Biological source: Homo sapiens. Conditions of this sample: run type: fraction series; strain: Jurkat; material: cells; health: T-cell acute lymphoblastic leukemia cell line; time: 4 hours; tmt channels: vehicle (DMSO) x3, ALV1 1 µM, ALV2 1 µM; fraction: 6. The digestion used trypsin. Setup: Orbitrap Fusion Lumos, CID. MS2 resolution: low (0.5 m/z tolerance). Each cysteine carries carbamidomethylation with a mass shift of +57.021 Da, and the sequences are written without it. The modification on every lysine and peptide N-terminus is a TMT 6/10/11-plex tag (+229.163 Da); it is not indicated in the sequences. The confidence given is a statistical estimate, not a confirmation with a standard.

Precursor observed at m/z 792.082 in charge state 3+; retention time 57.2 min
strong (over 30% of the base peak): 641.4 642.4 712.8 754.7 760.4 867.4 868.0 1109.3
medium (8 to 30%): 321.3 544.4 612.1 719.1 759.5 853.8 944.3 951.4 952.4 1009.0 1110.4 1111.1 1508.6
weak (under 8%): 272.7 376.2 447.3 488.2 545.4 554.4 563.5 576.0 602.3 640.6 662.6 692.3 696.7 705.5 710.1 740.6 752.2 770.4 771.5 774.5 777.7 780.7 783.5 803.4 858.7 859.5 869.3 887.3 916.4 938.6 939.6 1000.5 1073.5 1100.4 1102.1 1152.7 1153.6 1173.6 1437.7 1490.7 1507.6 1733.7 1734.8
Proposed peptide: EENSFDRDTIAPEPPAK
Reliability: 99%
Modifications: only the fixed ones | Chemical formula: C98[13C]8H166N24[15N]2O35 | Intensity explained: 53% | Protein's organism: Homo sapiens | Neutral mass: 2373.224 Da | Order not shown by the fragments: S4-D6
Ions assigned: y1 376.2, y2 447.3, y3 544.4, y3++ 272.7, y4 641.4, y4++ 321.3, y5 770.4, y7 938.6, y9 1152.7, y11++ 712.8, y15++ 944.3, y16++ 1009.0, b2 488.2, b3 602.3, b6 951.4, b7++ 554.4, b8++ 612.1, b9++ 662.6, b10++ 719.1, b11 1507.6, b11++ 754.7, b13 1733.7, b11-NH3 1490.7, y6 or b13++ 867.4, y3 M+1 545.4, y4 M+1 642.4, y7 M+1 939.6, b6 M+1 952.4, y9 M+1 1153.6